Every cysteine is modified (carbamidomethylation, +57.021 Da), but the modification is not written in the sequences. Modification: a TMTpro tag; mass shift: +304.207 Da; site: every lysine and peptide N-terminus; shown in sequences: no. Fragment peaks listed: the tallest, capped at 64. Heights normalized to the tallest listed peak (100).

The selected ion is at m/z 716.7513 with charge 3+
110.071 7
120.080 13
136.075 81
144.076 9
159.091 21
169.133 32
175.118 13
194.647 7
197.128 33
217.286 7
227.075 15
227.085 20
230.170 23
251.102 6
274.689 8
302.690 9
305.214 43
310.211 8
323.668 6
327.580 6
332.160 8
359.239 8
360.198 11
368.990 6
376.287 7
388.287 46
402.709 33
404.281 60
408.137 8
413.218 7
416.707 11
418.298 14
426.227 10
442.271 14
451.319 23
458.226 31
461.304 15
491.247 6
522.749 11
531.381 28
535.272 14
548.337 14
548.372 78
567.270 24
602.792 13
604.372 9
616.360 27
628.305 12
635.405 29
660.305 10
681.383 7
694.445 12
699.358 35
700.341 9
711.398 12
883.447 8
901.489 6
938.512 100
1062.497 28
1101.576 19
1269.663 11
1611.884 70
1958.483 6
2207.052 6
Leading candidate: LIYEDYVSILSPK
Confidence in the match: secure, 99%
Modifications: only the fixed ones
Chemical formula: C89[13C]14H164N16[15N]4O28
Calculated mass: 2147.2375 Da
Share of listed intensity explained: 35%
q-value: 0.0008
Species: Rattus norvegicus
Observed mass: 2147.232 Da
Order not shown by the fragments: E4-D5, V7-L10
Assignments:
immonium Y 136.075
y2++ 274.689
cleaved tag 305.214
int. YED 408.137
b1 418.298
y1 451.319
b2 531.381
y2 548.372
y3 635.405
b3 694.445
b5 938.512
b6 1101.576
b8-H2O 1269.663

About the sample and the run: Species of origin: Rattus norvegicus. Photo-proximity labeling with antibody-conjugated flavin photocatalysts was used in live primary rat neurons to biotinylate and recover proteins near the GluA1 subunit of AMPA receptors. Enriched proteins were quantified by TMT multiplexed proteomics to find interactors, leading to a calcium sensor involved in homeostatic plasticity. Recorded for this sample: material: primary neurons. Enzymatic digestion was performed using trypsin. Run on Orbitrap Exploris 480. Processing: isotope clusters collapsed and converted to charge 1; other peaks left as measured.